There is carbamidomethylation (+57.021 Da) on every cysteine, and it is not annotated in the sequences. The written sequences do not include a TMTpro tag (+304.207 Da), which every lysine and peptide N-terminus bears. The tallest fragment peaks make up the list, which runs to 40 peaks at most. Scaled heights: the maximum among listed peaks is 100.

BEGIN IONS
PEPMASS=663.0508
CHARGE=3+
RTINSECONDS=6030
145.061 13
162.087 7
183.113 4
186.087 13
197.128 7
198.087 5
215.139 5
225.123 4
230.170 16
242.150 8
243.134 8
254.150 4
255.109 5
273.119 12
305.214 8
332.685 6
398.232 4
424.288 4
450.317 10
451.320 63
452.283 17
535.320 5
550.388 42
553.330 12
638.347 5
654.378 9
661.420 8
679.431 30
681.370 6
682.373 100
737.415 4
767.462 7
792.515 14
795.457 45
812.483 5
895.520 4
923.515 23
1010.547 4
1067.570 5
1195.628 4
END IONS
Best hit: FTELQSGQLEVK
How sure: almost certain, 99%
Monoisotopic mass: 1986.1283 Da | Mass error: +1.1 ppm | Bonds covered: 11 of 11 | Protein match: Anosmin-1 (ANOS1, P23352) | Location: 192-203 | Organism: Homo sapiens
Matched peaks:
* 682.373 = b3
* 451.320 = y1
* 795.457 = b4
* 550.388 = y2
* 679.431 = y3
* 923.515 = b5
* 452.283 = b1
* 792.515 = y4
* 145.061 = int(SG)
* 186.087 = int(GQ)
* 553.330 = b2
* 273.119 = int(QSG)
* 654.378 = a3
* 661.420 = y3-H2O
* 305.214 = cleaved tag
* 243.134 = int(EL)
* 242.150 = int(LQ)
* 767.462 = a4
* 215.139 = int(EL-CO)
* 535.320 = b2-H2O
* 255.109 = int(QSG-H2O)
* 1067.570 = b7
* 424.288 = a1
* 225.123 = int(EL-H2O)
* 1195.628 = b8
* 895.520 = a5
* 1010.547 = b6

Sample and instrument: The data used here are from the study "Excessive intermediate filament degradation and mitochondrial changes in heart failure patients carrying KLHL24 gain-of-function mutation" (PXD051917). Source species: Homo sapiens. Protease for the digest: trypsin. Data were collected with HCD fragmentation on Orbitrap Exploris 480.